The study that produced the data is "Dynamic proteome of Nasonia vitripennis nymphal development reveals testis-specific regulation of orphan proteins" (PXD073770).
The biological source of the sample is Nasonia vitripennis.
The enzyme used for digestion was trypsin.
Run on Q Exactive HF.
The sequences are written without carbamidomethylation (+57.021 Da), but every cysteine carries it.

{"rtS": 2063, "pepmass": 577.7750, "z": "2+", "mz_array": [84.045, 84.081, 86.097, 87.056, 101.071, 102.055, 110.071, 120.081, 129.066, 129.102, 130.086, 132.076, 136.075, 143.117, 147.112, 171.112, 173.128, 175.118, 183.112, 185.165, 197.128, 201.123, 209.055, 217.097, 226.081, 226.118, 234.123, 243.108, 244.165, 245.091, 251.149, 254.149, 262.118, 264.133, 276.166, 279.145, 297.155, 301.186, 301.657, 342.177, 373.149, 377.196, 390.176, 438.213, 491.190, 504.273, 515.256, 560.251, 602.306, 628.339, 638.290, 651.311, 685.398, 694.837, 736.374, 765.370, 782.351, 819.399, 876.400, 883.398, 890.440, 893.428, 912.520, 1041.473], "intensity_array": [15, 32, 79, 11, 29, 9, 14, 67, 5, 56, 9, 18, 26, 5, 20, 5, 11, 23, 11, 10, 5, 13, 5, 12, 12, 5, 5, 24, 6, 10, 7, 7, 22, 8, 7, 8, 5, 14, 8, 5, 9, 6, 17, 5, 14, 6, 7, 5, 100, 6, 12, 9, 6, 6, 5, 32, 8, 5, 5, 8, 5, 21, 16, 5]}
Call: FNQYPQAMR
Confidence: secure, 99%
Chemical formula: C51H75N15O14S; Calculated mass: 1153.5339 Da; Mass error: +1.4 ppm; Bonds covered: 5 of 8; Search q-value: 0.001; From protein: 26S proteasome non-ATPase regulatory subunit 2 (100121377, A0A7M7GEY0); Taxon: Nasonia vitripennis; Neutral mass: 1153.535 Da; Order taken from the database: F1-N2, P5-Q6, A7-M8
Ion assignments:
84.05: imm. Q-NH3
87.06: imm. N
101.07: imm. Q
120.08: imm. F
136.08: imm. Y
175.12: y1
234.12: a2
245.09: b2-NH3
262.12: b2
297.16: internal PQA
301.66: y5^2+
373.15: b3-NH3
377.20: y3
390.18: b3
602.31: y5
765.37: y6
876.40: y7-NH3
893.43: y7